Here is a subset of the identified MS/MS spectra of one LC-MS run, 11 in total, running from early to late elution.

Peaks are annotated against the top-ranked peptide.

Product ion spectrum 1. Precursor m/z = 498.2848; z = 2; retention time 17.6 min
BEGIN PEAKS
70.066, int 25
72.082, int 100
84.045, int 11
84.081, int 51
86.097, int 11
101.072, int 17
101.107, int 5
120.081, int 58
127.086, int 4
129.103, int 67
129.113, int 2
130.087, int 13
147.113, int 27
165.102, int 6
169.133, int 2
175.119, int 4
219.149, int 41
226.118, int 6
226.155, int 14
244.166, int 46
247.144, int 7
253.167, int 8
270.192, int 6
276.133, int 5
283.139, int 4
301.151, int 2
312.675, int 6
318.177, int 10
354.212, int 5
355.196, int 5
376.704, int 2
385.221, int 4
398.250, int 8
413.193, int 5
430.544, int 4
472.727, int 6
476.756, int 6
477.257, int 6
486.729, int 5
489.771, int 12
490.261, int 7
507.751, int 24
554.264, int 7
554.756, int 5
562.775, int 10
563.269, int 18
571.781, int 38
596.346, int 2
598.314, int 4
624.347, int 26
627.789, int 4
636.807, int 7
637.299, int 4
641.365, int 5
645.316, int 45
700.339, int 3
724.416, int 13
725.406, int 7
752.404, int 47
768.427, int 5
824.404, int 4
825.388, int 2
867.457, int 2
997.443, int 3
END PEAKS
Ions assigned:
  147.113 y1
  244.166 y2
  598.314 y5
  270.192 b2
  398.250 b3
  624.347 b5
  312.675 b5++
  752.404 b6
  376.704 b6++
  129.103 y1-H2O
  130.087 y1-NH3
  226.155 y2-H2O
  354.212 y3-H2O
  355.196 y3-NH3
  253.167 b2-NH3
  596.346 a5
  489.771 precursor-NH3++
  70.066 Imm-P
  84.045 Imm-E-H2O
  84.081 Imm-K-NH3
  86.097 Imm-L/I
  101.072 Imm-Q
  101.107 Imm-K
  129.113 Imm-R
Best hit: LRQPEQPK - very high, 99%

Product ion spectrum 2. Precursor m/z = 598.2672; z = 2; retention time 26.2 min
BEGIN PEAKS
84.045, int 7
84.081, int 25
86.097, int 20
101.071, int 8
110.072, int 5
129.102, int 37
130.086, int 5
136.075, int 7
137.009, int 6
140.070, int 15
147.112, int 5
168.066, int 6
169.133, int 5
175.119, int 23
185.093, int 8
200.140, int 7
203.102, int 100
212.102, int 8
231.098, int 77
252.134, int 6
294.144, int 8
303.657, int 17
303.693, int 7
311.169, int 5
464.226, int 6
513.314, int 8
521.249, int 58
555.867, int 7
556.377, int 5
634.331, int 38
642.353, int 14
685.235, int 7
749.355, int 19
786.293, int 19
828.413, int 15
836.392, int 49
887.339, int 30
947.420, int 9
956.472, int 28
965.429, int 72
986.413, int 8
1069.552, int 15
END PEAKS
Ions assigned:
  175.119 y1
  464.226 y4
  521.249 y5
  634.331 y6
  749.355 y7
  836.392 y8
  965.429 y9
  231.098 b2
  947.420 y9-H2O
  203.102 a2
  84.045 Imm-E-H2O
  86.097 Imm-L/I
Best hit: TEESDLGGTMR - very high, 99%

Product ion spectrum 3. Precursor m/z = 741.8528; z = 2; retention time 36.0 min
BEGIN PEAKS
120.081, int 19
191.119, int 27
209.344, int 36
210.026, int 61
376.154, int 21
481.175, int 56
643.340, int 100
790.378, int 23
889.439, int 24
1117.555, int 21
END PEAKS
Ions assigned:
  643.340 y6
  790.378 y7
  889.439 y8
  1117.555 y10
  481.175 b4
  191.119 a2
  376.154 M[+15.9949]DI internal
  120.081 Imm-F
Best hit: AFM[+15.9949]DIVM[+15.9949]PDNVAK - high, 90%

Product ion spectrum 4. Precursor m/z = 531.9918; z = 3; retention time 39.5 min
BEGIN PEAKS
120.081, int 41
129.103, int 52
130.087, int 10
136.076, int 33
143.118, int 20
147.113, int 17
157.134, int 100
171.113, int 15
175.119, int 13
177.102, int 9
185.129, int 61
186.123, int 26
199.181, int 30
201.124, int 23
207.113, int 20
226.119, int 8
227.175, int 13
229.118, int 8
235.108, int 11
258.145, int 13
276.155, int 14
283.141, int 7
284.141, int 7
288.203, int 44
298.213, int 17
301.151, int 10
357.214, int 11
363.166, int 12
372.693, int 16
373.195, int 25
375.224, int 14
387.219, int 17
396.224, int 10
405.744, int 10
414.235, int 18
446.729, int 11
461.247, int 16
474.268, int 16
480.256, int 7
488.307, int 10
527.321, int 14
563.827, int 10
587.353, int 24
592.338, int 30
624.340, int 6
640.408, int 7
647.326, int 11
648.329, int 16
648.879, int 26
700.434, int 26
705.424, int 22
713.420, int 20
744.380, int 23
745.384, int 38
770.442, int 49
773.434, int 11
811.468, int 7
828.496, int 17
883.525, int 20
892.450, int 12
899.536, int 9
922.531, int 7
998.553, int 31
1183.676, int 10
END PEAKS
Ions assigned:
  147.113 y1
  276.155 y2
  375.224 y3
  488.307 y4
  713.420 y6
  357.214 y6++
  770.442 y7
  883.525 y8
  998.553 y9
  563.827 y10++
  1183.676 y11
  592.338 y11++
  648.879 y12++
  705.424 y13++
  185.129 b2
  298.213 b3
  129.103 y1-H2O
  130.087 y1-NH3
  258.145 y2-H2O
  157.134 a2
  283.141 GPQ internal
  301.151 GKD internal
  396.224 IGPQ internal
  414.235 LGKD internal
Best hit: ALLLGKDIGPQIVEK - very high, 99%

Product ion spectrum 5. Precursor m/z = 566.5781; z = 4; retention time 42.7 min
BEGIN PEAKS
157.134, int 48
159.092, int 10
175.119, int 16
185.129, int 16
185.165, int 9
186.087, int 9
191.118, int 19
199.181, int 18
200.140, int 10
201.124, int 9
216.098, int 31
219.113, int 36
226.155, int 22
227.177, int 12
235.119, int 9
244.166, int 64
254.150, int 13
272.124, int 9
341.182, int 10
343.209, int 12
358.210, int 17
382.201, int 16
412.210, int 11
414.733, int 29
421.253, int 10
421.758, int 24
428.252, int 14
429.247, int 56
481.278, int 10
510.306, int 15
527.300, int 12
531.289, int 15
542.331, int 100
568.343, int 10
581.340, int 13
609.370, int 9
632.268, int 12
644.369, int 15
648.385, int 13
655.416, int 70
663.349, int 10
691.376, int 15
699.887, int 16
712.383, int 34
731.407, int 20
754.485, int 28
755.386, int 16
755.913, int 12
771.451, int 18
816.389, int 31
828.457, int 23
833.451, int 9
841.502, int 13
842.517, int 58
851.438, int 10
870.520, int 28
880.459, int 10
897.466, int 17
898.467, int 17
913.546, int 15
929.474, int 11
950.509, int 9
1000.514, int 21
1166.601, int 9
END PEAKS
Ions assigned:
  244.166 y2
  358.210 y3
  429.247 y4
  542.331 y5
  655.416 y6
  754.485 y7
  568.343 y11++
  185.129 b2
  428.252 b4
  816.389 b7
  929.474 b8
  1000.514 b9
  691.376 b13++
  226.155 y2-H2O
  341.182 y3-NH3
  157.134 a2
  186.087 AN internal
  199.181 II-CO internal
  200.140 AK internal
  227.177 II internal
  254.150 PGV internal
  481.278 PGVQV internal
  159.092 Imm-W
Best hit: AIKDWSDLAKPGVQVIIANPK - very high, 99%

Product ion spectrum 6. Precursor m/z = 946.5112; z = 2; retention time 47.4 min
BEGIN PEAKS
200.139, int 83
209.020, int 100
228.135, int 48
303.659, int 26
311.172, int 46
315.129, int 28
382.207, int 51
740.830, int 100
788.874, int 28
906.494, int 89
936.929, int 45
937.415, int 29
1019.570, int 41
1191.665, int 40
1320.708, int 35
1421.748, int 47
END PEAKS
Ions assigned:
  906.494 y8
  1019.570 y9
  1191.665 y11
  1320.708 y12
  1421.748 y13
  228.135 b2
  311.172 b3-H2O
  382.207 b4-H2O
  200.139 a2
Best hit: NLTAATETAILNANYIAK - high, 90%

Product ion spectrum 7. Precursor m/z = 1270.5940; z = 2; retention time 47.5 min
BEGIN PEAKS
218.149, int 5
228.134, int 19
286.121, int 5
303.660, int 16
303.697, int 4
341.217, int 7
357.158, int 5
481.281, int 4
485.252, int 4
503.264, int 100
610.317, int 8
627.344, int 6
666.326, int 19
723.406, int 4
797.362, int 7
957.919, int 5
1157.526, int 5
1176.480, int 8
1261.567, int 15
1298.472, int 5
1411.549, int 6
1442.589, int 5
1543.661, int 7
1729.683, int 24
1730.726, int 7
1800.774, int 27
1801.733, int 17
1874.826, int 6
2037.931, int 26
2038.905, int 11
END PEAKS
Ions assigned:
  218.149 y2
  503.264 y5
  666.326 y6
  797.362 y7
  1442.589 y12
  1543.661 y13
  1800.774 y16
  228.134 b2
  341.217 b3
  627.344 b6
  1874.826 b17
  2037.931 b18
  610.317 b6-NH3
  723.406 b7-NH3
  1261.567 precursor-H2O++
  286.121 PGM internal
  357.158 PGMA internal
Best hit: LNLQSAIAGETHEYTDMYPGMAK - high, 90%

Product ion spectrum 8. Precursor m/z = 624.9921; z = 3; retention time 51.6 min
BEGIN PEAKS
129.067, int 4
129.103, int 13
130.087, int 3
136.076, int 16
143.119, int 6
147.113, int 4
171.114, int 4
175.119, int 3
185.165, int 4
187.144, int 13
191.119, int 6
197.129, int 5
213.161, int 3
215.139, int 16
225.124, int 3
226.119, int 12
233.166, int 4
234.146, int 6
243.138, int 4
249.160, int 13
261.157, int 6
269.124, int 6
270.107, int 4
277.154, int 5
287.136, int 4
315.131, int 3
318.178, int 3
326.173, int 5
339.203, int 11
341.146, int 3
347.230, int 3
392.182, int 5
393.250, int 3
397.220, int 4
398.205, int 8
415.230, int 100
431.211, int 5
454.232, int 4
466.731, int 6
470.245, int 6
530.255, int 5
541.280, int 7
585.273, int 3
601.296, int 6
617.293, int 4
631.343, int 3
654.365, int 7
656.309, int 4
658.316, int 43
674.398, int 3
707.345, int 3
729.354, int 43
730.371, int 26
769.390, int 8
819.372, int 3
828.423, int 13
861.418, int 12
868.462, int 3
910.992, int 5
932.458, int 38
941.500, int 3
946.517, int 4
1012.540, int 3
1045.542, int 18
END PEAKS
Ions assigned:
  147.113 y1
  261.157 y2
  318.178 y3
  415.230 y4
  530.255 y5
  601.296 y6
  658.316 y7
  729.354 y8
  828.423 y9
  941.500 y10
  1012.540 y11
  277.154 b2
  392.182 b3
  617.293 b5
  730.371 b6
  861.418 b7
  932.458 b8
  1045.542 b9
  129.103 y1-H2O
  130.087 y1-NH3
  397.220 y4-H2O
  398.205 y4-NH3
  249.160 a2
  129.067 AG internal
  143.119 VA-CO internal
  171.114 VA internal
  185.165 LV-CO internal
  213.161 LV internal
  226.119 PQ internal
  269.124 PGN internal
  270.107 DPG internal
  315.131 AGAD internal
  326.173 LDP internal
  339.203 PQL internal
  341.146 DPQ internal
  454.232 LDPQ internal
  470.245 PQLM internal
  541.280 PQLMA internal
  654.365 PQLMAL internal
  136.076 Imm-Y
Best hit: YLDPQLMALVAGADPGNK - very high, 99%

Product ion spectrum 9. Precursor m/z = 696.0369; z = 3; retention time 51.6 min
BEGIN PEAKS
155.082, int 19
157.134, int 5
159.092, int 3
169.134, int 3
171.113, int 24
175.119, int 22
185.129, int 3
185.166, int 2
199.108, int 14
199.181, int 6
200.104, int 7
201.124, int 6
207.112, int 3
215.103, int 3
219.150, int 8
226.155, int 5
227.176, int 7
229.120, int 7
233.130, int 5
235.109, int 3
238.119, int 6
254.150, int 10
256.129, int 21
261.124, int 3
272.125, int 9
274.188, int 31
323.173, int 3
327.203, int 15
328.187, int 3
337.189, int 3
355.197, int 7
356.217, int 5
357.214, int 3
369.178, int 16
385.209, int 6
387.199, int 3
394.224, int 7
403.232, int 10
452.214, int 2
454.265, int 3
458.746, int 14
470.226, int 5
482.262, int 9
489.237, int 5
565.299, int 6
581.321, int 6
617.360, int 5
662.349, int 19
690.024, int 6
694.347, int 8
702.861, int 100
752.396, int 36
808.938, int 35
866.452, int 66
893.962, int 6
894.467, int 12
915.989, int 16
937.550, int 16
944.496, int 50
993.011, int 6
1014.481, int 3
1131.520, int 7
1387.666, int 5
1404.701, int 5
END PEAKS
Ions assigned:
  175.119 y1
  274.188 y2
  403.232 y3
  394.224 y6++
  458.746 y7++
  1404.701 y11
  702.861 y11++
  752.396 y12++
  808.938 y13++
  866.452 y14++
  915.989 y15++
  944.496 y16++
  662.349 y17+++
  199.108 b2
  256.129 b3
  355.197 b4
  470.226 b5
  1014.481 y8-NH3
  694.347 y11-NH3++
  238.119 b3-H2O
  337.189 b4-H2O
  452.214 b5-H2O
  565.299 b6-H2O
  171.113 a2
  327.203 a4
  690.024 precursor-H2O+++
  155.082 PG internal
  201.124 DL-CO internal
  215.103 VD internal
  229.120 DL internal
  233.130 PY-CO internal
  254.150 PGV internal
  261.124 PY internal
  272.125 GVD internal
  328.187 VDL internal
  369.178 PGVD internal
  385.209 GVDL internal
  482.262 PGVDL internal
  489.237 PYID internal
Best hit: TPGVDLVPYIDEIRDEVR - very high, 99%

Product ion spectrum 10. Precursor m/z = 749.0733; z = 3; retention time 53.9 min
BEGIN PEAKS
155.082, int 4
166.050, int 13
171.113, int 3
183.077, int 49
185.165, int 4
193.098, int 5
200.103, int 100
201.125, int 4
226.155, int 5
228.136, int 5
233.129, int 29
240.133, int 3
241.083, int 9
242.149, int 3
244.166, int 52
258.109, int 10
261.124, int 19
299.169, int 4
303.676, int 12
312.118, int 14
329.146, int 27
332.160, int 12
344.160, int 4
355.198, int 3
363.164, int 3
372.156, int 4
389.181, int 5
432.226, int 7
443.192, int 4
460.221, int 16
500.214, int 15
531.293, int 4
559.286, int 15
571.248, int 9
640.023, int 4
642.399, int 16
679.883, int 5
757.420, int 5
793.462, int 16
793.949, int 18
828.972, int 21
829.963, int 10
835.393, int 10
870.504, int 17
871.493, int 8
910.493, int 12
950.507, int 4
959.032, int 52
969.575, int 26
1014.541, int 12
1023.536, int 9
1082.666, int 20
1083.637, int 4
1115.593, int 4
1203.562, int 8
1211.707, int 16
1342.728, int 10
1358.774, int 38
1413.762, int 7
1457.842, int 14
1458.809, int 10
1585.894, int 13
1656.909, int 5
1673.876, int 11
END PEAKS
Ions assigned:
  244.166 y2
  1585.894 y14
  793.462 y14++
  1656.909 y15
  828.972 y15++
  910.493 y16++
  959.032 y17++
  1023.536 y18++
  200.103 b2
  329.146 b3
  226.155 y2-H2O
  355.198 y3-H2O
  950.507 y17-NH3++
  1014.541 y18-H2O++
  183.077 b2-NH3
  312.118 b3-NH3
  571.248 b5-H2O
  228.136 AGV internal
  233.129 PY-CO internal
  258.109 QE internal
  261.124 PY internal
  332.160 PYA internal
  389.181 PYAG internal
Best hit: AQEPYAGVVFEIVVDRVEPK - high, 90%

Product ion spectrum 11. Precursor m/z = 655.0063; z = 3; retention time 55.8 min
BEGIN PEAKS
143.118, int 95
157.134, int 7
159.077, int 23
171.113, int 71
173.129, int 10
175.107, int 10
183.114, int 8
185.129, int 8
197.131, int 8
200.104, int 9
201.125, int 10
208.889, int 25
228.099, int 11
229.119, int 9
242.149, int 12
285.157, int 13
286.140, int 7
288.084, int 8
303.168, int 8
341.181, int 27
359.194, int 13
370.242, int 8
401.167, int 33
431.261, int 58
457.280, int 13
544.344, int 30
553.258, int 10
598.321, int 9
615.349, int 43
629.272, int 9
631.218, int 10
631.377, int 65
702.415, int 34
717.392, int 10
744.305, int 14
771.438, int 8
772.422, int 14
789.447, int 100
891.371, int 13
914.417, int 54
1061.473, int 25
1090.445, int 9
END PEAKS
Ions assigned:
  175.107 y2
  303.168 y3
  431.261 y4
  544.344 y5
  631.377 y6
  702.415 y7
  789.447 y8
  171.113 b2
  914.417 b9
  1061.473 b10
  285.157 y3-H2O
  286.140 y3-NH3
  771.438 y8-H2O
  772.422 y8-NH3
  553.258 b6-H2O
  143.118 a2
  159.077 SA internal
  173.129 IS-CO internal
  183.114 IS-H2O internal
  201.125 IS internal
  229.119 LD internal
  288.084 DGD internal
  359.194 ISAS internal
  370.242 LKQ internal
  401.167 LDGD internal
  457.280 SLKQ internal
Best hit: AVLDGDLDDFISASLKQGV - very high, 99%

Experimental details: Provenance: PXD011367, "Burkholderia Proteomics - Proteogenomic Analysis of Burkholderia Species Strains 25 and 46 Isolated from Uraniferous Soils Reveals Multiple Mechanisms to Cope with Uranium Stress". The sample analysed here came from Burkholderia sp. H5.7(2011). Cell pellets lysed in SDS buffer with freeze-thaw and bead beating; SDS-PAGE lanes cut into four sections, in-gel trypsin digestion; nanoLC C18 60 min gradient, Q Exactive HF data-dependent MS/MS; three technical replicates. The sample: strain: SRS-46; genome: SAMN08567954; material: cells; treatment: untreated (no uranium); dose: 0 µM uranium; time: 1 day; medium: 4 M medium with 0.04% yeast extract. Digestion enzyme: trypsin.